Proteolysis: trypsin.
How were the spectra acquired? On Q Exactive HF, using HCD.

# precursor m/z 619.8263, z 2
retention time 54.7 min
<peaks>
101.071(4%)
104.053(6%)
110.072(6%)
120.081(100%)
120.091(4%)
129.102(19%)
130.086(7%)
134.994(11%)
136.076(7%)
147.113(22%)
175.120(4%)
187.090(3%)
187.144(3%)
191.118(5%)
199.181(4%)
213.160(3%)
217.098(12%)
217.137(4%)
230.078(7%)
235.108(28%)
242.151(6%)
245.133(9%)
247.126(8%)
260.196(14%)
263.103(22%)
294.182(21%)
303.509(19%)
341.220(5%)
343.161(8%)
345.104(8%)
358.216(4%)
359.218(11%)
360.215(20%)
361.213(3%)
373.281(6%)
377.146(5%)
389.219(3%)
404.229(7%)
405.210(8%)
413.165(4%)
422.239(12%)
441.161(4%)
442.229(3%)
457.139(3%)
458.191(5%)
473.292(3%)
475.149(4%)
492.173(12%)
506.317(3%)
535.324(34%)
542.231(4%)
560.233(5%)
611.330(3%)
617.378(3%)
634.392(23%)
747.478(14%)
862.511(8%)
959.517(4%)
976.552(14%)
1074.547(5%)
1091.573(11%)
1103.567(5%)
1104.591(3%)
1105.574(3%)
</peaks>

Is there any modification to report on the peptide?
No, there is none to report.

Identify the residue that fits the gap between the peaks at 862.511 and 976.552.
Delta = 114.041; match: asparagine (N) (residue mass 114.043).

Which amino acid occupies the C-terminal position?
K, lysine.

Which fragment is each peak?
147.113 -> y1+ +K | 294.182 -> y2+ +F | 422.239 -> y3+ +Q | 535.324 -> y4+ +L | 634.392 -> y5+ +V | 747.478 -> y6+ +L | 862.511 -> y7+ +D | 976.552 -> y8+ +N | 1091.573 -> y9+ +D | 263.103 -> b2+ +FD | 377.146 -> b3+ +N | 492.173 -> b4+ +D | 129.102 -> y1-H2O+ | 130.086 -> y1-NH3+ | 404.229 -> y3-H2O+ | 405.210 -> y3-NH3+ | 959.517 -> y8-NH3+ | 1074.547 -> y9-NH3+ | 475.149 -> b4-NH3+ | 235.108 -> a2+ | 213.160 -> int. LV | 230.078 -> int. DN | 242.151 -> int. LQ | 341.220 -> int. VLQ | 343.161 -> int. NDL | 345.104 -> int. DND | 389.219 -> int. LQF | 442.229 -> int. NDLV | 458.191 -> int. DNDL | 101.071 -> Imm-Q | 120.081 -> Imm-F

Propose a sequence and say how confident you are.
FDNDLVLQFK
How sure: 99%
Other candidates: none in contention

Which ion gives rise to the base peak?
The ion observed at m/z 120.081 is Imm-F. It represents the immonium ion of phenylalanine.